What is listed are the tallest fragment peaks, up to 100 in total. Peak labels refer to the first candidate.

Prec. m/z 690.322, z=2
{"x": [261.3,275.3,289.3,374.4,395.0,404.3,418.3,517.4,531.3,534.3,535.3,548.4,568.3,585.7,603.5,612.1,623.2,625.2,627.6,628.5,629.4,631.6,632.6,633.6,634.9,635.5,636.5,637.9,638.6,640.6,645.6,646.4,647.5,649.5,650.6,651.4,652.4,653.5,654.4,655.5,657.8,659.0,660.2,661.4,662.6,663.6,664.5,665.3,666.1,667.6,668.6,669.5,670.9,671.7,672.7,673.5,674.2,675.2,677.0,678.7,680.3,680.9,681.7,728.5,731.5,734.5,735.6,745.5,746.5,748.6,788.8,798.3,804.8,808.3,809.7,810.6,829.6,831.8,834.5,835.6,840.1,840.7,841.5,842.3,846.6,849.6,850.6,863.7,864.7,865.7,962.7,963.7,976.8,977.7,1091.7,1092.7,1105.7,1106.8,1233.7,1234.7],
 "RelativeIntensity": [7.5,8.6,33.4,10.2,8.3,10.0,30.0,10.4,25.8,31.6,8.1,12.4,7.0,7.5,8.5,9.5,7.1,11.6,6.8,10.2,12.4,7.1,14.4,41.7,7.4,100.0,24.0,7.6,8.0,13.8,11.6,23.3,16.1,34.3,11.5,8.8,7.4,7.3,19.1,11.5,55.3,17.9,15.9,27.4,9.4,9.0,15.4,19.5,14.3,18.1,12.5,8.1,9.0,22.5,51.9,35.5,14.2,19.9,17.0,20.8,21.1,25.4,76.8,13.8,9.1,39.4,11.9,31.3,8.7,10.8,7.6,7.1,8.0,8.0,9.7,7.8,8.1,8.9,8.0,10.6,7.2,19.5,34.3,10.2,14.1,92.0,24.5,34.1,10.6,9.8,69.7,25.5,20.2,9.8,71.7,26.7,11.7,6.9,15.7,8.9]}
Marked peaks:
ion	m/z
a2	261.3
b2	289.3
y3	374.4
b3	418.3
y4-NH3	517.4
b4	531.3
y4	534.3
y4 iso1	535.3
b5-NH3	629.4
y10²⁺	633.6
y5	635.5
y5 iso1	636.5
b5	646.4
prec-H2O²⁺	681.7
b6-NH3	728.5
y6	734.5
y6 iso1	735.6
b6	745.5
b6 iso1	746.5
b7	846.6
y7	849.6
y7 iso1	850.6
y8	962.7
y8 iso1	963.7
y9	1091.7
y9 iso1	1092.7
b10	1233.7
b10 iso1	1234.7
Peptide candidates:
1. NC(+71.04)ELDVTC(+57.02)NIK (90%)
Mods: propionamide on C2 and carbamidomethylation on C8 | Explained intensity: 46% | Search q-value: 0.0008 | Neutral mass: 1378.629 Da | Order not shown by the fragments: N9-I10

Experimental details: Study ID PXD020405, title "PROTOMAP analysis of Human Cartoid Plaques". This one is from Homo sapiens. The proteins were cleaved with trypsin. The data were collected using CID fragmentation. Fragment masses are of low resolution, good to about 0.5 m/z.